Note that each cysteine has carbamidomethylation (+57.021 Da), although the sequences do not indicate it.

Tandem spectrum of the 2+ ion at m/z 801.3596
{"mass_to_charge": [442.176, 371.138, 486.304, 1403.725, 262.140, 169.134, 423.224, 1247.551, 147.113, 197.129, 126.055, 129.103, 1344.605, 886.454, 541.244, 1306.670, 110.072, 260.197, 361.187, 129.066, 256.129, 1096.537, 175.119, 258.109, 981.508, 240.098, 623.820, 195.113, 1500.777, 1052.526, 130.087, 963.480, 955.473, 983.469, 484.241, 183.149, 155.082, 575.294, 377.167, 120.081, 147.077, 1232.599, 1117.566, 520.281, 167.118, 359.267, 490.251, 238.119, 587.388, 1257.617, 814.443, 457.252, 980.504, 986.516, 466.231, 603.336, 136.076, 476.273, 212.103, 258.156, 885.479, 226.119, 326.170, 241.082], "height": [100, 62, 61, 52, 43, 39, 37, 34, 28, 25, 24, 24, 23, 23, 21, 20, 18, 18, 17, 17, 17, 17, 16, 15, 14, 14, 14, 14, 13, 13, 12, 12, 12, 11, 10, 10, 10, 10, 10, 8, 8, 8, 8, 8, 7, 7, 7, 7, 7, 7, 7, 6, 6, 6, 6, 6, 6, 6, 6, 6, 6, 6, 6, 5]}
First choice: EQPPPS[+79.9663]PGEILDDK - highly likely, 95%
PTMs: phosphorylation on S6; Formula: C66H105N16O28P; Monoisotopic mass: 1600.7022 Da; Mass error: +1.5 ppm; Backbone bonds with an ion: 8 of 13; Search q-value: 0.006; Neutral mass: 1600.705 Da
Peaks accounted for: 262.140 [y2], 1247.551 [y11], 147.113 [y1], 129.103 [y1-H2O], 1344.605 [y12], 886.454 [y8], 258.109 [b2], 240.098 [b2-H2O], 623.820 [y12-H3PO4++], 1052.526 [y10-H3PO4], 130.087 [y1-NH3], 955.473 [y9-H3PO4], 575.294 [y11-H3PO4++], 377.167 [y3], 490.251 [y4], 603.336 [y5], 241.082 [b2-NH3]

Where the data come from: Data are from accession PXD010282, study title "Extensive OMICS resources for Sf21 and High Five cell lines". The study covers Spodoptera frugiperda and Trichoplusia ni. Sample details: strain: Sf21; material: cells; extract: tryptic peptides, high pH reversed-phase prefractionated; method: MaxQuant Andromeda peak list, HCD FTMS. Enzyme used for proteolysis: trypsin. Charge deconvolution was applied to those fragments whose charge was readable.